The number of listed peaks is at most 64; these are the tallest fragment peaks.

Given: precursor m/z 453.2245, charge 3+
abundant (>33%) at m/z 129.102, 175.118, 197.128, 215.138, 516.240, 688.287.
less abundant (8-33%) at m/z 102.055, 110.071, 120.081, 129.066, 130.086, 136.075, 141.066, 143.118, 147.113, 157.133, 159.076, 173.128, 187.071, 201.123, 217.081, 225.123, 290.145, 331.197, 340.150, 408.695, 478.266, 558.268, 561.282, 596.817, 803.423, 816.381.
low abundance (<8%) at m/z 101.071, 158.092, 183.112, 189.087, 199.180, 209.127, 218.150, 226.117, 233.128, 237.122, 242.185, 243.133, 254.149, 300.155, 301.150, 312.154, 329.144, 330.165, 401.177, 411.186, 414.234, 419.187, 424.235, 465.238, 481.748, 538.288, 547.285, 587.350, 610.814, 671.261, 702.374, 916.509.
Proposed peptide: ELDAIKD[Carbamidomethyl]PEDR (90%)
Share of listed intensity explained: 38%; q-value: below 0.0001; Stretches of unproven order: E1-L2, D3-A4
Fragment assignments:
175.118: y1+
290.145: y2+
419.187: y3+
516.240: y4+
688.287: y5+
816.381: y6+
408.695: y6++
465.238: y7++
558.268: y9++
243.133: b2+
158.092: y1-NH3+
401.177: y3-H2O+
671.261: y5-NH3+
225.123: b2-H2O+
340.150: b3-H2O+
411.186: b4-H2O+
102.055: a1+
215.138: a2+
330.165: a3+
300.155: int(LDA)
414.234: int(IKD[Carbamidomethyl])

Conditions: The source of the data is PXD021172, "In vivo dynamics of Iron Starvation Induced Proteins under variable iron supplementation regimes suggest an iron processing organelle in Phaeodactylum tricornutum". Taxon: Phaeodactylum tricornutum. Conditions of this sample: material: cells. Protein digestion was performed with trypsin. The peptides were measured on Q Exactive Plus.